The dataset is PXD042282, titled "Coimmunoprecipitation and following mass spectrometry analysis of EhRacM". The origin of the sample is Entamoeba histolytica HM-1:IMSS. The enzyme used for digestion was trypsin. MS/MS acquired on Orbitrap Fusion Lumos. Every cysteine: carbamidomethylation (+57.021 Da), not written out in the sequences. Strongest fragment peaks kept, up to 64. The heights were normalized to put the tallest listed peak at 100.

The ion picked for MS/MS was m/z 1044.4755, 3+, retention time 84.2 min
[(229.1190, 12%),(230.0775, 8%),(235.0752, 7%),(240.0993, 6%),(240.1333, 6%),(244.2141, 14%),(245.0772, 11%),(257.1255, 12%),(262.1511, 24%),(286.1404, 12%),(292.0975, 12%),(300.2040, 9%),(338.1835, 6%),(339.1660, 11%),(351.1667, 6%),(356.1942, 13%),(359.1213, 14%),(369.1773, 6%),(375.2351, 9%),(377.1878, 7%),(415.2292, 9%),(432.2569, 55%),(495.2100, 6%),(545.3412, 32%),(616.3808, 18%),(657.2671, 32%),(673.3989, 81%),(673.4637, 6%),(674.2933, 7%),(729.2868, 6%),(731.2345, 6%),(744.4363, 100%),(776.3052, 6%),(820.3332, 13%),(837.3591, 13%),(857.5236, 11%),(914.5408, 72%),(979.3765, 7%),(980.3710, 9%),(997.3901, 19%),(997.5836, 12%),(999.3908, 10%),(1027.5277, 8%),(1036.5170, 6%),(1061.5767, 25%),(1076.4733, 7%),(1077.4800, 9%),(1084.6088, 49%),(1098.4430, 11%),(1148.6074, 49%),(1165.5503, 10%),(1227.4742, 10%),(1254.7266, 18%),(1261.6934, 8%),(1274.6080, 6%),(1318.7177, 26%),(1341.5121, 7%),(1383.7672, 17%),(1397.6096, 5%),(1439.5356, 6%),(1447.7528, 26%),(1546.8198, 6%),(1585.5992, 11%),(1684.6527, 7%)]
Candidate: QQVGNM(+15.99)YCTENDEVEGLSM(+15.99)GLAGALGLSR
Probability: 99%
Lower-ranked matches: none
Modifications: oxidation on M6 and oxidation on M19
Chemical formula: C127H207N37O49S3
Theoretical neutral mass: 3130.4006 Da
Matched intensity: 85%
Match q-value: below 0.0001
Protein match: Glycerophosphoryl diester phosphodiesterase, putative (EHI_068320, C4LU25)
Protein positions: 201-229
Taxon: Entamoeba histolytica
Order taken from the database: G4-M6, D12-E13, S28-R29
Peak labels: y8 at 744.4363 | y7 at 673.3989 | y10 at 914.5408 | y4 at 432.2569 | y12 at 1148.6074 | y12-CH4SO at 1084.6088 | b6-NH3 at 657.2671 | y5 at 545.3412 | y15 at 1447.7528 | y14 at 1318.7177 | y11 at 1061.5767 | y2 at 262.1511 | b8 at 997.3901 | y6 at 616.3808 | y15-CH4SO at 1383.7672 | int END at 359.1213 | b7 at 837.3591 | b7-NH3 at 820.3332 | b3 at 356.1942 | y11-CH4SO at 997.5836 | int VEG at 286.1404 | int EV at 229.1190 | b2 at 257.1255 | int SM(+15.99)G at 292.0975 | y9 at 857.5236 | int DE at 245.0772 | b9 at 1098.4430 | b13 at 1585.5992 | b3-NH3 at 339.1660 | b10 at 1227.4742 | y4-NH3 at 415.2292 | b8-NH3 at 980.3710 | y3 at 375.2351 | int ND at 230.0775 | y13 at 1261.6934 | b14 at 1684.6527 | int SM(+15.99) at 235.0752 | b8-H2O at 979.3765 | b11 at 1341.5121 | b6 at 674.2933 | b2-NH3 at 240.0993 | y16 at 1546.8198 | b3-H2O at 338.1835 | b12-NH3 at 1439.5356